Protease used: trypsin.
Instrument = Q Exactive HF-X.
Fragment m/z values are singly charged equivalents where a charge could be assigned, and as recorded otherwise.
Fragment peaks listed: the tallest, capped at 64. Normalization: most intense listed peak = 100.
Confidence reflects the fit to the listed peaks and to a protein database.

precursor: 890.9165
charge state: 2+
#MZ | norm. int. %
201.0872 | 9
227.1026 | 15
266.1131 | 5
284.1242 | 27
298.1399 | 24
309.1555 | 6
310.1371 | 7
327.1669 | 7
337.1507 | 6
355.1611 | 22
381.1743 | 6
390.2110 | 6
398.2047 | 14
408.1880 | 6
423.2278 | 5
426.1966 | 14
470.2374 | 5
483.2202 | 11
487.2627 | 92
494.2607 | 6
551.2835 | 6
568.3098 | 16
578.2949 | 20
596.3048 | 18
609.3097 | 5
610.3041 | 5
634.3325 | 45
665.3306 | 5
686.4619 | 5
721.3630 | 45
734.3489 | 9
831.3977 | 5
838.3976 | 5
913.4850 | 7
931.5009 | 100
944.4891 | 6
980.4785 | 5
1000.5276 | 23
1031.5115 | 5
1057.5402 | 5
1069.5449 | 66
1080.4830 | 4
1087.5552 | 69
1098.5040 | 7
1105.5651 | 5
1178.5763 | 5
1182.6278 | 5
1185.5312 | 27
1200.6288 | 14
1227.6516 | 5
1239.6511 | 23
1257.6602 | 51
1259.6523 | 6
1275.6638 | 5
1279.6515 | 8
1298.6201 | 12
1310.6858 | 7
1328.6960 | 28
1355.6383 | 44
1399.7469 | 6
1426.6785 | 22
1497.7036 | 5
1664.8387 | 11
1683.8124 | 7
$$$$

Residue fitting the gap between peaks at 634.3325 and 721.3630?
The residue mass of serine (S) is 87.0320, which matches the gap of 87.0305.

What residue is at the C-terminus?
Arginine (R)

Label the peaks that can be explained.
390.2110 -> y3 +SQR; 487.2627 -> y4 +P; 634.3325 -> y5 +F; 721.3630 -> y6 +S; 931.5009 -> y8 +PL; 1098.5040 -> y9 +S(ph); 1185.5312 -> y10 +S; 1298.6201 -> y11 +L; 1355.6383 -> y12 +G; 1426.6785 -> y13 +A; 1497.7036 -> y14 +A; 284.1242 -> b3 +GPE; 355.1611 -> b4 +A; 426.1966 -> b5 +A; 483.2202 -> b6 +G; 596.3048 -> b7 +L; 470.2374 -> y4-NH3; 913.4850 -> y8-H2O; 1000.5276 -> y9-H3PO4; 1080.4830 -> y9-H2O; 1087.5552 -> y10-H3PO4; 1200.6288 -> y11-H3PO4; 1257.6602 -> y12-H3PO4; 1328.6960 -> y13-H3PO4; 1399.7469 -> y14-H3PO4; 266.1131 -> b3-H2O; 337.1507 -> b4-H2O; 408.1880 -> b5-H2O; 578.2949 -> b7-H2O; 665.3306 -> b8-H2O; 327.1669 -> a4; 398.2047 -> a5; 568.3098 -> a7; 201.0872 -> internal-EA; 227.1026 -> internal-PE; 298.1399 -> internal-PEA

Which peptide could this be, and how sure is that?
GPEAAGLSS(ph)PLSFPSQR (0.99)

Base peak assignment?
Peak m/z 931.5009 -> y8: the last 8 residues (PLSFPSQR), charge 1+.

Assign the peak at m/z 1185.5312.
m/z 1185.5312 = y10; the last 10 residues (SSPLSFPSQR), charge 1+.

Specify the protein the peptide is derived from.
Histone-lysine N-methyltransferase, H3 lysine-79 specific (DOT1L, Q8TEK3), residues 1341 to 1357.

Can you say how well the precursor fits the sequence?
The calculated m/z equals 890.9169; accordingly, the error equals -0.5 ppm.